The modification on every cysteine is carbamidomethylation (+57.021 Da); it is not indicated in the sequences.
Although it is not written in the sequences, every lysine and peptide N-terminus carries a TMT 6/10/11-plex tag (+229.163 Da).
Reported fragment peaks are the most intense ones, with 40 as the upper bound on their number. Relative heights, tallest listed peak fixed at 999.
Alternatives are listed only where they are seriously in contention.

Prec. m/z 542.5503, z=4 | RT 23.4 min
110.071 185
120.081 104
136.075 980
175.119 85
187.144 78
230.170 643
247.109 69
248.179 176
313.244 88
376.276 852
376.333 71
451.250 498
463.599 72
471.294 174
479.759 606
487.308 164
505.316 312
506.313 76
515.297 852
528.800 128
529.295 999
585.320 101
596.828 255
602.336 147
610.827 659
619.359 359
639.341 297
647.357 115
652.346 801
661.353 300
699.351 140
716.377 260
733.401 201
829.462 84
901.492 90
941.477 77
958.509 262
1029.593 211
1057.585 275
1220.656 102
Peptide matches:
#1 LRTEGDGVYTLNNEK, probability 99%
Mods: only the fixed ones; Calculated monoisotopic mass: 2166.1686 Da; Matched intensity: 76%; Bonds covered: 9 of 14; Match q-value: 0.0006; Source protein: Haptoglobin (HP, P00738); Location: 117-131; Taxon: Homo sapiens; Precursor neutral mass: 2166.172 Da
Explained peaks:
110.071 185 unassigned
120.081 104 unassigned
136.075 980 Imm-Y
175.119 85 unassigned
187.144 78 unassigned
230.170 643 whole tag
247.109 69 unassigned
248.179 176 unassigned
313.244 88 unassigned
376.276 852 y1
376.333 71 unassigned
451.250 498 b6(2+)
463.599 72 unassigned
471.294 174 unassigned
479.759 606 b7(2+)
487.308 164 y2-H2O
505.316 312 y2
506.313 76 unassigned
515.297 852 unassigned
528.800 128 unassigned
529.295 999 b8(2+)
585.320 101 unassigned
596.828 255 y8-NH3(2+)
602.336 147 y3-NH3
610.827 659 b9(2+)
619.359 359 y3
639.341 297 unassigned
647.357 115 unassigned
652.346 801 b10-H2O(2+)
661.353 300 b10(2+)
699.351 140 unassigned
716.377 260 y4-NH3
733.401 201 y4
829.462 84 y5-NH3
901.492 90 b6
941.477 77 b7-NH3
958.509 262 b7
1029.593 211 a8
1057.585 275 b8
1220.656 102 b9

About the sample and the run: Sample from Homo sapiens. Sample details: material: vitreous humor. Digested with trypsin. Which instrument and fragmentation? Orbitrap Exploris 480 and HCD.